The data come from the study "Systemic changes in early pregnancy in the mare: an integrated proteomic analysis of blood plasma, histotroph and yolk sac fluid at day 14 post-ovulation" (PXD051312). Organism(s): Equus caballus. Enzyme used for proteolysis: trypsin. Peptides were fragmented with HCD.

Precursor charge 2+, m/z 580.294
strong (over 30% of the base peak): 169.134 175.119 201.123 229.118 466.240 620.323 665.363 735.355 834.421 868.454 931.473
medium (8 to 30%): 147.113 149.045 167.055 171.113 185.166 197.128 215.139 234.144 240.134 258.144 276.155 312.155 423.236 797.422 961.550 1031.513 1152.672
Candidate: VEPVDSSGIEK, very high, 99%
Elemental formula: C49H82N12O20; Monoisotopic mass: 1158.5768 Da; Cleavages seen: 6 of 10; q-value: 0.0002; Observed mass: 1158.573 Da; Order not shown by the fragments: V1-E2, S6-I9
Marked peaks: {"y1": 147.11, "y2": 276.16, "y6": 620.32, "y7": 735.36, "y8": 834.42, "y9": 931.47, "y9 2+": 466.24, "b2": 229.12, "y2-H2O": 258.14, "a2": 201.12, "PV-CO internal": 169.13, "GI internal": 171.11, "PV internal": 197.13, "PVD internal": 312.16}